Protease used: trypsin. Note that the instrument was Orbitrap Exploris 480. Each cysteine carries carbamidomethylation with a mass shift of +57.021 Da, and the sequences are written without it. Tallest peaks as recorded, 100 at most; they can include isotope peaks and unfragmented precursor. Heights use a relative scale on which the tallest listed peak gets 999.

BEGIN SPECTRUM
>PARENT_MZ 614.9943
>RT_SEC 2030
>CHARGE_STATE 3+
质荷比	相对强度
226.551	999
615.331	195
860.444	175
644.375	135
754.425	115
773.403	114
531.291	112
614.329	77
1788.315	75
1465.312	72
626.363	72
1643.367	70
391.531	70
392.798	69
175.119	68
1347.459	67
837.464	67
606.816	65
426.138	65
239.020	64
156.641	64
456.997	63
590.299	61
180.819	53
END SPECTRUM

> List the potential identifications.
LNRELQTQSEIINER
How sure: 0.99

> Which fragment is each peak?
860.444: y(7)+
644.375: y(5)+
754.425: b(6)+
773.403: y(6)+
531.291: y(4)+
626.363: b(5)+
175.119: y(1)+
837.464: b(7)-H2O+

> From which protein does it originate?
MICOS complex subunit MIC60 (DAEQUDRAFT_713485, A0A165NWC1, Daedalea quercina), residues 417 to 431 (shared; other genes: 1).

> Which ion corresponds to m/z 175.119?
The m/z 175.119 peak is y(1)+, meaning the last residue (R), charge 1+.

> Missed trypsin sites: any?
It contains 1, located after R3.

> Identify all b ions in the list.
b5 and b6.